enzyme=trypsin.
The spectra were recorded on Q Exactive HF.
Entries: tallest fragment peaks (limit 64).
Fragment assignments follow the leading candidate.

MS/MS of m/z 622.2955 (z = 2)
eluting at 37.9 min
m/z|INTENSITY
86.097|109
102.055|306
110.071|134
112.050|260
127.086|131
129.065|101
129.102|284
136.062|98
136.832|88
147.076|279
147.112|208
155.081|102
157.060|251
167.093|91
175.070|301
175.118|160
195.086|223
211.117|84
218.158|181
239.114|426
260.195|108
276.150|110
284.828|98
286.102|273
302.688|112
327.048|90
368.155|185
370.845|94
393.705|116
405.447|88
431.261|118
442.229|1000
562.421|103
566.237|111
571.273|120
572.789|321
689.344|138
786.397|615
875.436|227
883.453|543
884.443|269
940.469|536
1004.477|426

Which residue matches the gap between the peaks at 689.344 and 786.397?
The peaks are 97.053 apart, matching proline (P) with residue mass 97.053.

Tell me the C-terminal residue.
Lysine, i.e. K.

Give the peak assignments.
{"147.112": "y1", "431.261": "y5", "689.344": "y7", "786.397": "y8", "393.705": "y8 2+", "883.453": "y9", "442.229": "y9 2+", "940.469": "y10", "175.070": "b2", "129.102": "y1-H2O", "157.060": "b2-H2O", "286.102": "b3-H2O", "147.076": "a2", "127.086": "int. GP-CO", "155.081": "int. GP", "102.055": "imm(E)", "884.443": "y9 isotope"}

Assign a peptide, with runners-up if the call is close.
SSEGPPEEAAAAK
Assignment confidence: high, 99%

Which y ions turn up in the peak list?
y1, y5, y7, y8, y9 and y10.

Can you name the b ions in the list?
b2.

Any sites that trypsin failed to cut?
Count: 0.

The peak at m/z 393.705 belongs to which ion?
m/z 393.705 corresponds to y8 2+, i.e. the last 8 residues (PEEAAAAK), charge 2+.